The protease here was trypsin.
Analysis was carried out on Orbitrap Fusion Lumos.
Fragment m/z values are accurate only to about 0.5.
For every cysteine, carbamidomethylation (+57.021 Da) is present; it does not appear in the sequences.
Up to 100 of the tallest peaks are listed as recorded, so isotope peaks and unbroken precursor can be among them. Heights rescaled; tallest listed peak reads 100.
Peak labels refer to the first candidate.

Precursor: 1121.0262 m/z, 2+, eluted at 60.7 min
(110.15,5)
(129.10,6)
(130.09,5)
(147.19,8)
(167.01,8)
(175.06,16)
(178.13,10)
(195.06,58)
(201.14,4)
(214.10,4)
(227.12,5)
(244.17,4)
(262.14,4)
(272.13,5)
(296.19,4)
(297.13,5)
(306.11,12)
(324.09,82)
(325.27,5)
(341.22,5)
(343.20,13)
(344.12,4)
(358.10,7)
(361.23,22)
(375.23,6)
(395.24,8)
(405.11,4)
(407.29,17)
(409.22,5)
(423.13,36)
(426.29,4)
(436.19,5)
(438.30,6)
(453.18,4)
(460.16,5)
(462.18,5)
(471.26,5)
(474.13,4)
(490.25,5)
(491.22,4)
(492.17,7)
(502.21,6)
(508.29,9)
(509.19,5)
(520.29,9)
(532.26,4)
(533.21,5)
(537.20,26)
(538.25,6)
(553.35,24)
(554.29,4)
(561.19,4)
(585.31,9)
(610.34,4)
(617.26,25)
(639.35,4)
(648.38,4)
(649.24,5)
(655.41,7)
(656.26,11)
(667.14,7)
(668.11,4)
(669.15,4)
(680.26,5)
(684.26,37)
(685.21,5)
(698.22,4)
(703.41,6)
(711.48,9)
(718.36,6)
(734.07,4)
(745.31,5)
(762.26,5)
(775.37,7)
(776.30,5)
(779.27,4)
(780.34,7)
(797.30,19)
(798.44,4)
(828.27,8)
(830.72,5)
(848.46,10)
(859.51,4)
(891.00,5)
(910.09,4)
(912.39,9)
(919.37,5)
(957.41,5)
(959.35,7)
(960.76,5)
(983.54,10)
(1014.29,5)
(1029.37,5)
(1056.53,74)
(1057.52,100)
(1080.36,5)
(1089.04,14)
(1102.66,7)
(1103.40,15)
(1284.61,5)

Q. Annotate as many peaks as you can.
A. 324.09 is b3 | 195.06 is b2 | 684.26 is b6 | 423.13 is b4 | 537.20 is b5 | 617.26 is y5 | 797.30 is b7 | 407.29 is y3 | 306.11 is b3-H2O | 656.26 is a6 | 983.54 is y9 | 520.29 is y4 | 912.39 is y8 | 395.24 is a4 | 167.01 is a2 | 147.19 is y1 | 775.37 is y7 | 780.34 is b7-NH3 | 538.25 is b5 isotope | 718.36 is y6 | 129.10 is y1-H2O | 957.41 is b8 | 1284.61 is y12 | 685.21 is b6 isotope | 110.15 is immonium H | 798.44 is b7 isotope | 296.19 is a3 | 405.11 is b4-H2O

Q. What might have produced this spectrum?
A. GHEVNFICADDAHGTPIM[Oxidation]LK
Confidence: 99%

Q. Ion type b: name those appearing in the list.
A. b2, b3, b4, b5, b6, b7 and b8.

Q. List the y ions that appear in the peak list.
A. y1, y3, y4, y5, y6, y7, y8, y9 and y12.